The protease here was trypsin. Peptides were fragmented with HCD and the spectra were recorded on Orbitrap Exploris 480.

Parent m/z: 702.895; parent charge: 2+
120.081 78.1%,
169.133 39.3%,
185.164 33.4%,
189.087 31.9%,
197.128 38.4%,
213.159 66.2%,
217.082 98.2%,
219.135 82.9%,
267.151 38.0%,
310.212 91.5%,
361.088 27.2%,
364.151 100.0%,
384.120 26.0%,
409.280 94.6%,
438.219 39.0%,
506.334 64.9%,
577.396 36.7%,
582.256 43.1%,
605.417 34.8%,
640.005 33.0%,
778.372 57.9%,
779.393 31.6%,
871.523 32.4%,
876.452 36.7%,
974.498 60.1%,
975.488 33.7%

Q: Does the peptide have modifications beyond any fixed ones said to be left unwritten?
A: No modification to report.

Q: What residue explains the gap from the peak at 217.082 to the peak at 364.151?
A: The difference is 147.069, which corresponds to phenylalanine (F), residue mass 147.068.

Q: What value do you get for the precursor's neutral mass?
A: 1403.775 Da = 2 × (m/z − 1.00728).

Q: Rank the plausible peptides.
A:
  SEFFAPVPVLVLS 99%

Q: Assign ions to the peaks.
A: 120.081 imm F; 169.133 int PV-CO; 185.164 int VL-CO; 189.087 a(2); 197.128 int PV; 213.159 int VL; 217.082 b(2); 219.135 y(2); 310.212 int PVL; 364.151 b(3); 409.280 int VPVL; 506.334 int PVPVL; 582.256 b(5); 778.372 b(7); 974.498 b(9)

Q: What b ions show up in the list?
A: b2, b3, b5, b7 and b9.

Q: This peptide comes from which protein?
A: UspA domain-containing protein (Celly_1213, F0RG75, Cellulophaga lytica), residues 251 to 263.

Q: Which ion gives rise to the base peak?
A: The ion observed at m/z 364.151 is b(3). It represents the first 3 residues (SEF), charge 1+.